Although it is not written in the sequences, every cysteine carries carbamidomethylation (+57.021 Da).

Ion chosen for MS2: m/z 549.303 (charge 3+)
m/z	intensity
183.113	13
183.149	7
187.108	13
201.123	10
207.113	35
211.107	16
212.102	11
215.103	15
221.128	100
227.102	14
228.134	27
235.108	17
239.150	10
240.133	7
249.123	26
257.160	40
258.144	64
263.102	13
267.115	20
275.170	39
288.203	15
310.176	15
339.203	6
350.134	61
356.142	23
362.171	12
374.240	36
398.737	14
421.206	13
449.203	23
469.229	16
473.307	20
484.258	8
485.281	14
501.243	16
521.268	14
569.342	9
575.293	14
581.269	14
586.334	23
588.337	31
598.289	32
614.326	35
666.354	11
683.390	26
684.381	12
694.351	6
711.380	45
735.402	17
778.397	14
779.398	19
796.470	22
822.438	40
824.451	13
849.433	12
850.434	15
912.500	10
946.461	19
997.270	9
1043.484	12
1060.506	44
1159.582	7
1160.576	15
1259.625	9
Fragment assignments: y2 +QK at 275.170, y3 +V at 374.240, y4 +V at 473.307, y5 +D at 588.337, y6 +F at 735.402, y7 +S at 822.438, b2 +IN at 228.134, b4 +TR at 485.281, b5 +E at 614.326, b6 +P at 711.380, b7 +I at 824.451, y2-H2O at 257.160, y2-NH3 at 258.144, b2-NH3 at 211.107, b6-NH3 at 694.351, b9-NH3 2+ at 521.268, a5 at 586.334, a7 at 796.470, int SFD at 350.134, int FDV at 362.171, int SFDV at 449.203, int NTRE at 501.243
Candidate peptides:
  INTREPISFDVVQK (confidence 0.99)
Modifications: none | Matched intensity: 46% | Bonds covered: 10 of 13 | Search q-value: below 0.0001 | Protein match: Mitochondrial intermediate peptidase (LMXM_36_4450, E9ATM9) | Species: Leishmania mexicana

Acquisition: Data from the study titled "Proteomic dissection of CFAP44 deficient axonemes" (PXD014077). The sample was prepared from Leishmania mexicana MHOM/GT/2001/U1103. Cleavage enzyme: trypsin. Fragmentation by HCD; spectra measured on Q Exactive.